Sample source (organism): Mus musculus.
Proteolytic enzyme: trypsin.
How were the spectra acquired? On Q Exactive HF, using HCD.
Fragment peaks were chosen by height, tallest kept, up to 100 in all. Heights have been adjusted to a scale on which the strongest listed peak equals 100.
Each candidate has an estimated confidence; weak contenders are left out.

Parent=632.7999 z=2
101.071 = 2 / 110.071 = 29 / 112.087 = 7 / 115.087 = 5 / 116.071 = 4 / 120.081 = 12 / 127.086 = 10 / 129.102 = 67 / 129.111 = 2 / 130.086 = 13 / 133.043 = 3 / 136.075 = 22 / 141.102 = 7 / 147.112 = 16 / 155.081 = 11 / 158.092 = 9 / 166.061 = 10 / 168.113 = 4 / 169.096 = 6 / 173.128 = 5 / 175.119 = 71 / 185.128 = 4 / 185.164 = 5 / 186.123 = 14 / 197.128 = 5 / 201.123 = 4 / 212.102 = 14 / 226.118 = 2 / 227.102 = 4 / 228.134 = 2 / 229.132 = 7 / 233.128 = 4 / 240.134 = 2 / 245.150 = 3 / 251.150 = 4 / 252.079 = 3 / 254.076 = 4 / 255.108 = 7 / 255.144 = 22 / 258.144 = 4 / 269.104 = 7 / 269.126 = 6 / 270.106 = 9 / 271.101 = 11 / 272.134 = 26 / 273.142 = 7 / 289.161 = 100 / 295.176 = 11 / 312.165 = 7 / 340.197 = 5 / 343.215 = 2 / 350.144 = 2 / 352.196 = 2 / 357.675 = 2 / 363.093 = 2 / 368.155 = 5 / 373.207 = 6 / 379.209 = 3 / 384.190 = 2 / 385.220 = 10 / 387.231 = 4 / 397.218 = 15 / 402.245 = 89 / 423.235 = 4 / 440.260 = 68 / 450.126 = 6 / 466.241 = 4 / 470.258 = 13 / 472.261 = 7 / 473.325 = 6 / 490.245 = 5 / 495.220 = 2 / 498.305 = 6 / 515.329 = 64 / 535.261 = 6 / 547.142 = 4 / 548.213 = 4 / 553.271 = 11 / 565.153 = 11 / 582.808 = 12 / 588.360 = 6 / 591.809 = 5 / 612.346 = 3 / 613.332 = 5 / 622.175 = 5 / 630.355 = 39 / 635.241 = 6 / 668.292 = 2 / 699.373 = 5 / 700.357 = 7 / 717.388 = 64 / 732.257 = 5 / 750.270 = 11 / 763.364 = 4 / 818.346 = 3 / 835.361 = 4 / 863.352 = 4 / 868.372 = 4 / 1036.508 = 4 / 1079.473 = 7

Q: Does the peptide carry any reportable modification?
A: Yes, specifically trioxidation on C6.

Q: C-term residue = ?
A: Arginine, written R.

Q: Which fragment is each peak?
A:
y1+ +R	175.12
y2+ +N	289.16
y3+ +L	402.25
y4+ +L	515.33
y5+ +D	630.36
y6+ +S	717.39
y7+ +C[+47.9847]	868.37
y10+ +PGG	1079.47
b2+ +KG	186.12
b4+ +PG	340.20
b5+ +G	397.22
b6+ +C[+47.9847]	548.21
b7+ +S	635.24
b8+ +D	750.27
b9+ +L	863.35
y1-NH3+	158.09
y2-NH3+	272.13
y3-NH3+	385.22
y4-NH3+	498.31
y5-H2O+	612.35
y5-NH3+	613.33
y6-H2O+	699.37
y6-NH3+	700.36
b2-H2O+	168.11
b2-NH3+	169.10
b5-H2O+	379.21
b8-H2O+	732.26
a9+	835.36
GP-CO internal	127.09
GP internal	155.08
GPG internal	212.10
LN internal	228.13
GPGG internal	269.13
PGGC[+47.9847] internal	363.09
PGGC[+47.9847]S internal	450.13
PGGC[+47.9847]SD internal	565.15
immonium R-NH3	112.09

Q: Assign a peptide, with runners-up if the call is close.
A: KGPGGC[+47.9847]SDLLNR, high

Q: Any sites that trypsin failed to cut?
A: 1, namely after K1.

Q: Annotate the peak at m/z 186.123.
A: m/z 186.123 is b2+: the first 2 residues (KG), charge 1+.

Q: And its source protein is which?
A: NACHT, LRR and PYD domains-containing protein 3 (Nlrp3, Q8R4B8), residues 543 to 554.

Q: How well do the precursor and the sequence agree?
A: Taking 632.8012 as the calculated m/z, the error equals -2.0 ppm.